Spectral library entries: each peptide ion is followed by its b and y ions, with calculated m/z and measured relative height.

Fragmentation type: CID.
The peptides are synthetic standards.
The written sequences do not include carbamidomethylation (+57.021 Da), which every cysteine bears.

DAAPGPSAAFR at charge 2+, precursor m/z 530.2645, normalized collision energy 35
175.119, 7 <y1>
187.071, 42 <b2>
258.108, 82 <b3>
276.150, 1 <y5²⁺>
322.187, 4 <y2>
324.677, 6 <y6²⁺>
353.188, 2 <y7²⁺>
355.161, 4 <b4>
393.224, 7 <y3>
401.714, 1000 <y8²⁺>
412.183, 10 <b5>
437.233, 112 <y9²⁺>
464.262, 3 <y4>
472.751, 2 <y10²⁺>
509.235, 11 <b6>
551.294, 1 <y5>
596.267, 1 <b7>
648.346, 14 <y6>
667.305, 2 <b8>
705.368, 8 <y7>
738.342, 4 <b9>
802.421, 253 <y8>
873.458, 4 <y9>
885.410, 10 <b10>

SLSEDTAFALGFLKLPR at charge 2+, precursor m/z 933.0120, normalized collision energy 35
272.172, 79 <y2>
288.155, 12 <b3>
385.256, 243 <y3>
417.198, 26 <b4>
472.308, 40 <y8²⁺>
513.351, 189 <y4>
532.225, 65 <b5>
581.361, 56 <y10²⁺>
626.435, 271 <y5>
633.273, 77 <b6>
667.403, 352 <y12²⁺>
704.310, 122 <b7>
724.917, 198 <y13²⁺>
773.503, 260 <y6>
789.438, 127 <y14²⁺>
797.430, 198 <b15²⁺>
830.525, 1000 <y7>
832.954, 359 <y15²⁺>
851.378, 123 <b8>
889.496, 262 <y16²⁺>
922.415, 199 <b9>
943.609, 471 <y8>
1014.646, 600 <y9>
1035.499, 141 <b10>
1092.521, 66 <b11>
1161.714, 573 <y10>
1232.751, 287 <y11>
1239.589, 59 <b12>
1333.799, 173 <y12>
1352.673, 81 <b13>
1448.826, 99 <y13>
1480.768, 52 <b14>
1577.869, 35 <y14>
1593.852, 279 <b15>
1664.901, 32 <y15>
1690.905, 25 <b16>

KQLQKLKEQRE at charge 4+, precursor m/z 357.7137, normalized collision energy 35
129.084, 254 <b2²⁺>
148.060, 25 <y1>
247.166, 10 <b6³⁺>
249.655, 17 <b4²⁺>
257.161, 17 <b2>
268.152, 124 <y6³⁺>
281.135, 35 <y4²⁺>
289.864, 5 <b7³⁺>
304.162, 63 <y2>
310.850, 95 <y7³⁺>
332.878, 50 <b8³⁺>
345.182, 370 <y5²⁺>
353.537, 225 <y8³⁺>
370.245, 206 <b3>
375.564, 20 <b9³⁺>
391.231, 358 <y9³⁺>
401.725, 1000 <y6²⁺>
432.220, 105 <y3>
433.917, 495 <y10³⁺>
434.292, 495 <b7²⁺>
465.772, 871 <y7²⁺>
498.303, 38 <b4>
529.801, 48 <y8²⁺>
561.263, 140 <y4>
586.343, 33 <y9²⁺>
689.358, 28 <y5>
739.482, 5 <b6>
802.442, 12 <y6>

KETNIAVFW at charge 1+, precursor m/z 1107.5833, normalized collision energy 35
352.166, 7 <y2>
359.193, 7 <b3>
451.234, 6 <y3>
473.235, 24 <b4>
522.271, 12 <y4>
586.320, 160 <b5>
635.355, 3 <y5>
657.357, 174 <b6>
749.398, 5 <y6>
756.425, 967 <b7>
850.446, 11 <y7>
903.493, 1000 <b8>
979.488, 5 <y8>

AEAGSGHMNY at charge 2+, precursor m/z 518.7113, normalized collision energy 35
182.081, 680 <y1>
201.087, 344 <b2>
272.124, 35 <b3>
296.124, 84 <y2>
311.126, 64 <y5²⁺>
329.146, 75 <b4>
354.642, 41 <y6²⁺>
371.153, 1000 <b8²⁺>
383.153, 95 <y7²⁺>
416.178, 49 <b5>
418.671, 286 <y8²⁺>
428.174, 567 <b9²⁺>
473.199, 241 <b6>
483.193, 173 <y9²⁺>
564.224, 146 <y4>
610.258, 31 <b7>
621.245, 69 <y5>
708.277, 55 <y6>
741.298, 56 <b8>
765.298, 203 <y7>
836.336, 457 <y8>
855.341, 302 <b9>
965.378, 16 <y9>

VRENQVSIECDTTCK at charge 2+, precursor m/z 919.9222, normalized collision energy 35
256.177, 2 <b2>
307.143, 120 <y2>
385.219, 23 <b3>
408.191, 111 <y3>
457.173, 8 <y7²⁺>
499.262, 54 <b4>
509.239, 396 <y4>
513.715, 3 <y8²⁺>
528.278, 21 <b9²⁺>
557.231, 80 <y9²⁺>
608.293, 21 <b10²⁺>
624.266, 88 <y5>
627.321, 150 <b5>
665.806, 24 <b11²⁺>
716.330, 25 <b12²⁺>
726.389, 443 <b6>
784.296, 330 <y6>
792.337, 17 <y13²⁺>
813.421, 238 <b7>
846.869, 67 <b14²⁺>
870.388, 55 <y14²⁺>
913.339, 126 <y7>
926.505, 300 <b8>
1026.423, 129 <y8>
1055.548, 580 <b9>
1113.455, 546 <y9>
1212.524, 124 <y10>
1215.579, 128 <b10>
1330.606, 1000 <b11>
1340.582, 15 <y11>
1431.653, 147 <b12>
1454.625, 59 <y12>
1532.701, 215 <b13>
1583.668, 60 <y13>
1692.732, 67 <b14>

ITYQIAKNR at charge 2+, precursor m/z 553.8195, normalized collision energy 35
175.119, 107 <y1>
215.139, 73 <b2>
244.651, 2 <y4²⁺>
289.162, 118 <y2>
301.193, 8 <y5²⁺>
365.222, 68 <y6²⁺>
378.202, 11 <b3>
409.742, 12 <b7²⁺>
417.257, 222 <y3>
446.754, 1000 <y7²⁺>
488.294, 739 <y4>
497.277, 745 <y8²⁺>
506.261, 181 <b4>
601.378, 500 <y5>
619.345, 49 <b5>
690.382, 34 <b6>
729.437, 253 <y6>
818.477, 28 <b7>
892.500, 286 <y7>
932.520, 40 <b8>
993.548, 21 <y8>

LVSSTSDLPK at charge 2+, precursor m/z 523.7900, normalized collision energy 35
147.113, 1 <y1>
213.160, 211 <b2>
244.166, 43 <y2>
300.192, 30 <b3>
330.682, 1 <y6²⁺>
357.250, 21 <y3>
374.198, 2 <y7²⁺>
387.224, 8 <b4>
417.714, 21 <y8²⁺>
467.248, 11 <y9²⁺>
472.277, 16 <y4>
488.271, 20 <b5>
559.309, 43 <y5>
575.304, 6 <b6>
660.356, 44 <y6>
690.330, 21 <b7>
747.388, 70 <y7>
803.415, 48 <b8>
834.420, 1000 <y8>
900.467, 7 <b9>
933.489, 15 <y9>

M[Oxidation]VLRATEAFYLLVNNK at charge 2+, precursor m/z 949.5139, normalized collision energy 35
360.195, 39 <b3>
375.199, 503 <y3>
444.734, 47 <b8²⁺>
474.267, 384 <y4>
505.787, 10 <y8²⁺>
516.296, 112 <b4>
518.268, 185 <b9²⁺>
541.306, 31 <y9²⁺>
587.333, 522 <b5>
587.351, 522 <y5>
599.800, 536 <b10²⁺>
605.827, 40 <y10²⁺>
656.342, 389 <b11²⁺>
656.351, 389 <y11²⁺>
688.381, 82 <b6>
691.869, 10 <y12²⁺>
700.435, 353 <y6>
712.884, 207 <b12²⁺>
762.418, 78 <b13²⁺>
769.920, 55 <y13²⁺>
817.424, 436 <b7>
819.440, 108 <b14²⁺>
826.462, 143 <y14²⁺>
863.499, 408 <y7>
876.461, 299 <b15²⁺>
888.461, 345 <b8>
1010.567, 202 <y8>
1035.529, 587 <b9>
1081.604, 354 <y9>
1198.593, 717 <b10>
1210.647, 113 <y10>
1311.677, 946 <b11>
1311.694, 946 <y11>
1382.731, 91 <y12>
1424.761, 894 <b12>
1523.829, 1000 <b13>
1538.833, 20 <y13>
1637.872, 240 <b14>
1651.917, 6 <y14>
1751.915, 69 <b15>